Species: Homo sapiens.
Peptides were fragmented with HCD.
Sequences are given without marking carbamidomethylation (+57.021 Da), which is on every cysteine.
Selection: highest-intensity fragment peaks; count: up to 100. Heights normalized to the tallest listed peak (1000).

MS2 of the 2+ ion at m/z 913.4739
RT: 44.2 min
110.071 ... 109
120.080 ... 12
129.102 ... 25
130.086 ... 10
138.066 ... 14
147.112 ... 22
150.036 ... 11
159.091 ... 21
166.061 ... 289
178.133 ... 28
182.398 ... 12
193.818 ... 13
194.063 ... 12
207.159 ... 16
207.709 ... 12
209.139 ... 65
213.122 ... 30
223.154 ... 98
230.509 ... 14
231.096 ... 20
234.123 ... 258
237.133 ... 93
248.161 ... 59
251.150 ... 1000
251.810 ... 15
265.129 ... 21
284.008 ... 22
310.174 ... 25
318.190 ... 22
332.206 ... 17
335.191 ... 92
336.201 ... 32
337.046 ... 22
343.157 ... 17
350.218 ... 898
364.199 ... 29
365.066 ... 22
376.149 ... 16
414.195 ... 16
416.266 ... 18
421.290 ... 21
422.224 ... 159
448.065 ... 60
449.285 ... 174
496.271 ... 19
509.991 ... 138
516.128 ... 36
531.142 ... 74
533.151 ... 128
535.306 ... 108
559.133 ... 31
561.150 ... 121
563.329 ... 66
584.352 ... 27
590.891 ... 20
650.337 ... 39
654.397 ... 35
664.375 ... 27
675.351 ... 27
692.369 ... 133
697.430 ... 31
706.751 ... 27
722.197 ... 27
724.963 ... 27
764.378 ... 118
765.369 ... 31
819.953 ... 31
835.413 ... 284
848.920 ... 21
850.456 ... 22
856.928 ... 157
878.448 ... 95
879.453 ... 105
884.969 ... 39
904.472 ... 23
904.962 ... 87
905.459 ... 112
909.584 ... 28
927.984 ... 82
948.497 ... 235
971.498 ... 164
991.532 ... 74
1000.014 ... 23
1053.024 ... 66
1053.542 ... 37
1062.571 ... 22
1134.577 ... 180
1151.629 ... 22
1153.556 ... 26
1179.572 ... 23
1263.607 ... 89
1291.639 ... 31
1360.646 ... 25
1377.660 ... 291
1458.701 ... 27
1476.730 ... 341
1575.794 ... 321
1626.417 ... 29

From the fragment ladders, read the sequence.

The neutral mass is 1824.933 Da for the 2+ precursor at m/z 913.4739.

Here is the y series, read from the C-terminus and starting from water plus a proton (19.018):
y1 147.112: +128.094 = K
y2 248.161: +101.049 = T
y3 335.191: +87.030 = S
y4 422.224: +87.033 = S
y5 535.306: +113.082 = L/I
y6 650.337: +115.031 = D
y7 764.378: +114.041 = N
y8 835.413: +71.035 = A
y9 948.497: +113.084 = L/I
y10 1134.577: +186.080 = W
y11 1263.607: +129.030 = E
y12 1377.660: +114.053 = N
y13 1476.730: +99.070 = V
y14 1575.794: +99.064 = V
Taking the last y ion from MH+ leaves 250.15 = a mass that would fit H + L/I

b series, read from the N-terminus, starting from a proton (1.007):
b2 251.150: +250.143 = a mass that would fit H + L/I
b3 350.218: +99.068 = V
b4 449.285: +99.067 = V
b5 563.329: +114.044 = N
b6 692.369: +129.040 = E
b7 878.448: +186.079 = W
b8 991.532: +113.084 = L/I
b9 1062.571: +71.039 = A
b11 1291.639: +229.068 = a mass that would fit D + N

These steps get as far as [250.143]VVNEWLANDLSSTK, leaving the gaps open. L = Leu or Ile.

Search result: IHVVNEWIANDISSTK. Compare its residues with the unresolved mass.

250.143 Da is IH, whose residues add up to 250.143.
Peptide mass: 1824.937 Da (calculated).

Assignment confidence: 99%
Marked peaks:
| m/z | ion |
|---|---|
| 110.071 | Imm-H |
| 129.102 | y1-H2O |
| 130.086 | y1-NH3 |
| 147.112 | y1 |
| 159.091 | Imm-W |
| 209.139 | int. HV-CO |
| 223.154 | a2 |
| 237.133 | int. HV |
| 248.161 | y2 |
| 251.150 | b2 |
| 332.206 | b3-H2O |
| 335.191 | y3 |
| 336.201 | int. HVV |
| 350.218 | b3 |
| 414.195 | int. IAND |
| 421.290 | a4 |
| 422.224 | y4 |
| 449.285 | b4 |
| 496.271 | b8^2 |
| 535.306 | y5 |
| 563.329 | b5 |
| 650.337 | y6 |
| 664.375 | a6 |
| 675.351 | b6-NH3 |
| 692.369 | b6 |
| 764.378 | y7 |
| 835.413 | y8 |
| 850.456 | a7 |
| 856.928 | y15^2 |
| 878.448 | b7 |
| 879.453 | b7 isotope |
| 904.472 | p-H2O^2 |
| 904.962 | p-NH3^2 |
| 905.459 | p-NH3^2 isotope |
| 948.497 | y9 |
| 991.532 | b8 |
| 1062.571 | b9 |
| 1134.577 | y10 |
| 1263.607 | y11 |
| 1291.639 | b11 |
| 1360.646 | y12-NH3 |
| 1377.660 | y12 |
| 1476.730 | y13 |
| 1575.794 | y14 |